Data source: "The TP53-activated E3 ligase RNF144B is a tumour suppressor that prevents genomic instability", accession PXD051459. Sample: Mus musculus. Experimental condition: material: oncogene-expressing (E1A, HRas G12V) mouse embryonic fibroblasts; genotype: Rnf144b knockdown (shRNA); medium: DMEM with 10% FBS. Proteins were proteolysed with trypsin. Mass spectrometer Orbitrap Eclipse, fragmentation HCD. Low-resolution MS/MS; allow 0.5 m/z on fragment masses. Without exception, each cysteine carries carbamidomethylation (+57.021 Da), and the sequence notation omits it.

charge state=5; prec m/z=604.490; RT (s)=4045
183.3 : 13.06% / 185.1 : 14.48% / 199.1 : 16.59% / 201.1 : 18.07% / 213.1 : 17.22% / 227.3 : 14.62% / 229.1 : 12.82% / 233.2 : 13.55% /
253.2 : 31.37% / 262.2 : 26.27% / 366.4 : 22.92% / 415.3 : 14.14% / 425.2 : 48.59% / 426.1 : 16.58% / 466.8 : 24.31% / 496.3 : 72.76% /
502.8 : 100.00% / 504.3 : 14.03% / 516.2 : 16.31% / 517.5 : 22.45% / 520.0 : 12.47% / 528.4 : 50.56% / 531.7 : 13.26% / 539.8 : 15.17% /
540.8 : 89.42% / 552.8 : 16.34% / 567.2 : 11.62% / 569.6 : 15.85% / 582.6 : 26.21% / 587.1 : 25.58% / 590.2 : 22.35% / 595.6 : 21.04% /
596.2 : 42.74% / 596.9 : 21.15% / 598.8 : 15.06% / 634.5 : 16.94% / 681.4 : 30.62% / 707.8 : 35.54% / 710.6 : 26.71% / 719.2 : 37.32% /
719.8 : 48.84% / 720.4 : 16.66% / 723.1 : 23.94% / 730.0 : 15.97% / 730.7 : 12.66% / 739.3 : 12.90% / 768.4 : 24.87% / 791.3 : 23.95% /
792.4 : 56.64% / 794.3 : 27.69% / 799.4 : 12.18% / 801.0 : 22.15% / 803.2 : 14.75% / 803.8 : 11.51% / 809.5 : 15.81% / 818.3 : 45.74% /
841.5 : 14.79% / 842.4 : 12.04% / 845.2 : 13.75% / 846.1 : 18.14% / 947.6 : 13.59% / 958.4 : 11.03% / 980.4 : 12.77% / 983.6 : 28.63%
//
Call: DHLTAATHWASMDPAVVHPELN[Deamidated]GAAYSR (highly likely, 90%)
Elemental formula: C132H196N38O42S | Theoretical neutral mass: 3017.4090 Da | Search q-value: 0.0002 | Precursor neutral mass: 3017.414 Da
Peak assignments: 253.2 -> b2; 262.2 -> y2; 366.4 -> b3; 425.2 -> y3; 426.1 -> y3+i; 496.3 -> y4; 517.5 -> b9(2+); 528.4 -> y15(3+); 552.8 -> b10(2+); 567.2 -> y5; 596.2 -> b11(2+) or b17-H2O(3+); 710.6 -> b7 or b13-H2O(2+); 719.8 -> b13(2+); 739.3 -> y7; 791.3 -> y15(2+); 818.3 -> b23(3+)